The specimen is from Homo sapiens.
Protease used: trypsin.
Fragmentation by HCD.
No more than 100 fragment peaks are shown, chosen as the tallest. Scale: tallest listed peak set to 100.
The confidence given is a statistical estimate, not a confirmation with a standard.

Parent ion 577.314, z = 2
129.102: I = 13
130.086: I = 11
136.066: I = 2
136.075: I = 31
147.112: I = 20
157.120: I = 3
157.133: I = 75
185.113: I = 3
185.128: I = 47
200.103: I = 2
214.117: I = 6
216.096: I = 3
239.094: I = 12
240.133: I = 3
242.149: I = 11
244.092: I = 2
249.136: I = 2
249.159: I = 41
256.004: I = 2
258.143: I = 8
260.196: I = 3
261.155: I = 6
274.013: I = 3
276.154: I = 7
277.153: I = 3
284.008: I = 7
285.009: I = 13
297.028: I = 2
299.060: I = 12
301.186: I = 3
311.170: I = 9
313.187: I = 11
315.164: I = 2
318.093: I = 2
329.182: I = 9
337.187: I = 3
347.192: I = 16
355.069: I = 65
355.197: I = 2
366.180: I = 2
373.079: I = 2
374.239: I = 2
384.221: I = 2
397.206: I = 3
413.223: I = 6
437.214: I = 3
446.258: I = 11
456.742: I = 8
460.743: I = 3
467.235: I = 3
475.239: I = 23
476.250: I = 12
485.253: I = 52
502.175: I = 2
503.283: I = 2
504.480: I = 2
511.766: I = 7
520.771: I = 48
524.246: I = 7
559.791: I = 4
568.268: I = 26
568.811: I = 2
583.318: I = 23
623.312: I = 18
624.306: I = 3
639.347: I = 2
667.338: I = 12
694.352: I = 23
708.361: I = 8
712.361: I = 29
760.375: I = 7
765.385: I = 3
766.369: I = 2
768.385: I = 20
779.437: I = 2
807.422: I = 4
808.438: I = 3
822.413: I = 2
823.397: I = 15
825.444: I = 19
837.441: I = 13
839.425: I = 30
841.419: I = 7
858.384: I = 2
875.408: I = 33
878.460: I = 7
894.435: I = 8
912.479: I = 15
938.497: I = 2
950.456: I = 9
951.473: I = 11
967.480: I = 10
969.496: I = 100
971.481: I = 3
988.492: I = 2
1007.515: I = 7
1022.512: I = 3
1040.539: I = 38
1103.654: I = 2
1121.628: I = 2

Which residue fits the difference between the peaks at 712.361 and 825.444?
gap=113.083; residue=leucine or isoleucine (L/I); residue mass=113.084

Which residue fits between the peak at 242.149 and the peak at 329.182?
The two peaks differ by 87.033; this matches serine (S), residue mass 87.032.

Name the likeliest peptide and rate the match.
  LAGSLQ[+0.9840]HVAEK (almost certain)

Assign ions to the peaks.
y1-18 129.102, y1-17 130.086, y1 147.112, a2 157.133, b2 185.128, internal AGS 216.096, b3 242.149, y2-18 258.143, y2 276.154, a4 301.186, b4-18 311.170, b4 329.182, y3 347.192, y7^2 413.223, internal Q[+0.9840]HVA 437.214, y4 446.258, y8^2 456.742, y9-18^2 476.250, y9^2 485.253, y10-18^2 511.766, y10^2 520.771, y5 583.318, y6-18 694.352, b7 708.361, y6 712.361, y7 825.444, y8 912.479, y9 969.496, b10 1007.515, y10-18 1022.512, y10 1040.539

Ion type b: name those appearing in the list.
b2, b3, b4, b7 and b10.

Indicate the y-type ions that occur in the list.
y1, y2, y3, y4, y5, y6, y7, y8, y9 and y10.

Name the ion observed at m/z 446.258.
The ion y4 accounts for m/z 446.258: the last 4 residues (VAEK), charge 1+.